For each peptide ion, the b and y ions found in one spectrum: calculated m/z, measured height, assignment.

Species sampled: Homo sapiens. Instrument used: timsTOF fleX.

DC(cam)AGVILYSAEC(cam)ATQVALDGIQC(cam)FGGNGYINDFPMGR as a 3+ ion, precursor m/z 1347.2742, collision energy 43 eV
-----
729.360[31] "b(7)";
836.372[62] "y(7)";
892.423[75] "b(8)";
916.896[100] "y(16)^2";
949.456[68] "y(8)";
973.438[72] "y(17)^2";
979.455[58] "b(9)";
1001.949[100] "y(18)^2";
1050.492[75] "b(10)";
1059.462[23] "y(19)^2";
1112.519[20] "y(9)";
1116.004[49] "y(20)^2";
1169.541[48] "y(10)";
1179.535[58] "b(11)"
-----

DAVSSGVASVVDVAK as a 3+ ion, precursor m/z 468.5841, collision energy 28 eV
-----
460.204[67] "b(5)";
788.451[58] "y(8)";
887.520[55] "y(9)";
944.541[90] "y(10)";
1031.573[77] "y(11)";
1118.605[100] "y(12)"
-----

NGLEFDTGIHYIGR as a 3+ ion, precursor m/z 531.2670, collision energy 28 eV
-----
624.288[100] "b(11)^2";
654.323[20] "y(11)^2";
916.500[96] "y(8)";
947.447[61] "b(9)";
1031.527[55] "y(9)"
-----

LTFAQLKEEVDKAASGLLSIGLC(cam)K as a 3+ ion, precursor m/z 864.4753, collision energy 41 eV
-----
790.449[18] "y(7)";
802.482[9] "b(7)";
830.951[45] "y(16)^2";
895.472[35] "y(17)^2";
901.488[76] "b(17)^2";
903.533[24] "y(8)";
931.525[32] "b(8)";
958.030[46] "b(18)^2";
959.519[55] "y(18)^2";
960.555[85] "y(9)";
1001.546[100] "b(19)^2";
1016.061[9] "y(19)^2";
1047.587[77] "y(10)";
1058.088[61] "b(20)^2";
1060.567[11] "b(9)";
1080.091[26] "y(20)^2";
1086.599[45] "b(21)^2";
1115.609[45] "y(21)^2";
1118.624[46] "y(11)";
1159.636[21] "b(10)";
1189.143[67] "y(22)^2";
1189.661[37] "y(12)";
1274.663[38] "b(11)"
-----

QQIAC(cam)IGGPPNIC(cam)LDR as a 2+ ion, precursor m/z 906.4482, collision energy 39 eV
-----
828.403[15] "b(8)";
887.440[100] "y(7)";
984.493[59] "y(8)";
1022.509[62] "b(10)";
1041.515[34] "y(9)";
1098.536[76] "y(10)";
1249.636[69] "b(12)"
-----

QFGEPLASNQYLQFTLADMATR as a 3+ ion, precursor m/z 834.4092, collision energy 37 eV
-----
777.392[17] "y(7)";
836.412[100] "y(14)^2";
878.440[66] "y(8)";
879.928[24] "y(15)^2";
915.446[42] "y(16)^2";
944.447[8] "b(9)";
1020.515[47] "y(18)^2";
1025.508[54] "y(9)";
1072.506[68] "b(10)";
1113.547[42] "y(20)^2";
1153.567[36] "y(10)"
-----

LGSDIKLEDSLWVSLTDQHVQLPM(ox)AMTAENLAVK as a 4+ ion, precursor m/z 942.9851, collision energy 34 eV
-----
879.470[77] "b(16)^2";
976.513[68] "y(9)";
1006.501[43] "y(18)^2";
1047.550[100] "y(10)";
1057.024[75] "y(19)^2";
1058.536[89] "b(10)"
-----

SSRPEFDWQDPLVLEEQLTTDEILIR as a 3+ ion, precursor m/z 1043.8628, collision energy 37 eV
-----
835.912[28] "b(14)^2";
859.488[50] "y(7)";
900.434[13] "b(15)^2";
941.530[55] "y(16)^2";
960.536[100] "y(8)";
964.955[55] "b(16)^2";
999.044[80] "y(17)^2";
1005.442[50] "b(8)";
1028.984[63] "b(17)^2";
1073.620[55] "y(9)";
1085.526[50] "b(18)^2";
1133.501[48] "b(9)";
1136.050[12] "b(19)^2";
1201.679[26] "y(10)";
1248.528[60] "b(10)"
-----

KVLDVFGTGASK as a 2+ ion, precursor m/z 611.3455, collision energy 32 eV
-----
881.436[24] "y(9)";
917.509[22] "b(9)";
988.546[31] "b(10)";
994.520[100] "y(10)";
1075.578[43] "b(11)";
1093.589[68] "y(11)"
-----

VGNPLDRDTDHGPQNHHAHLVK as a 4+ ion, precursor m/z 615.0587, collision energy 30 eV
-----
687.823[36] "b(13)^2";
955.522[22] "y(8)";
981.452[53] "b(18)^2";
1049.981[100] "b(19)^2";
1083.506[10] "b(10)"
-----

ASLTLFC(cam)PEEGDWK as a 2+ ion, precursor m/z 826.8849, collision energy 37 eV
-----
763.326[70] "y(6)";
793.391[37] "b(7)";
860.378[69] "y(7)";
1020.409[100] "y(8)";
1167.478[55] "y(9)"
-----

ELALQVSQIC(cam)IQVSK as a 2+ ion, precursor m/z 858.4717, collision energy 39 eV
-----
847.471[20] "y(7)";
975.529[37] "y(8)";
982.557[52] "b(9)";
1062.561[100] "y(9)";
1161.630[40] "y(10)"
-----

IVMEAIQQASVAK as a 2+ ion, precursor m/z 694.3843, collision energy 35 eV
-----
844.489[100] "y(8)";
915.526[22] "y(9)";
984.518[33] "b(9)";
1044.568[16] "y(10)";
1071.550[16] "b(10)";
1175.609[39] "y(11)"
-----